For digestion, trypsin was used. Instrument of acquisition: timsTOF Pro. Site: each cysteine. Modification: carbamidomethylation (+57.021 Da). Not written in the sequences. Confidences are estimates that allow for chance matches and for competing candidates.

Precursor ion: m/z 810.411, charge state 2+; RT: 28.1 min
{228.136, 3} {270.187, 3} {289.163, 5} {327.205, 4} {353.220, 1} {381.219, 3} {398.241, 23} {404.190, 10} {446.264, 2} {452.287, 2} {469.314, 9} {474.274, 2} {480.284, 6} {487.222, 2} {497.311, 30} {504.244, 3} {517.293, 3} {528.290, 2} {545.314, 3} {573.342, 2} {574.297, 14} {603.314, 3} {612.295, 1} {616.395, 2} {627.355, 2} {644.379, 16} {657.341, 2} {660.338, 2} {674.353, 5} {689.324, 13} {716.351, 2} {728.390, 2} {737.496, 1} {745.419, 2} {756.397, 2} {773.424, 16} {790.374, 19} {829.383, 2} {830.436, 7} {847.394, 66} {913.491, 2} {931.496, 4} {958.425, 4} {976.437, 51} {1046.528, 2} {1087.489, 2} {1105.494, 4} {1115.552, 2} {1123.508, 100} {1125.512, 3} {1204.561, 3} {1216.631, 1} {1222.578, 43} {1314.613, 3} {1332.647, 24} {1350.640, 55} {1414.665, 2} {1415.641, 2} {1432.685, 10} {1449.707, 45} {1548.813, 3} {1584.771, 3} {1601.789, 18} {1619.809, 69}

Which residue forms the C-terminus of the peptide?
Arginine (R)

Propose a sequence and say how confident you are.
#1 AVVQVFEGTDGIDNR	99%

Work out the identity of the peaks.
{"y2": 289.163, "y3": 404.190, "y5": 574.297, "y6": 689.324, "y7": 790.374, "y8": 847.394, "y9": 976.437, "y10": 1123.508, "y11": 1222.578, "y12": 1350.640, "y13": 1449.707, "b3": 270.187, "b4": 398.241, "b5": 497.311, "b6": 644.379, "b7": 773.424, "b8": 830.436, "b9": 931.496, "b10": 1046.528, "b12": 1216.631, "y8-18": 829.383, "y9-18": 958.425, "y10-18": 1105.494, "y11-18": 1204.561, "y13-17": 1432.685, "y13-18^2": 716.351, "b4-17": 381.219, "b5-17": 480.284, "b6-17": 627.355, "b7-17": 756.397, "b9-18": 913.491, "a5": 469.314, "parent": 1619.809, "VQ internal": 228.136, "VVQ internal": 327.205, "VQVF internal": 474.274}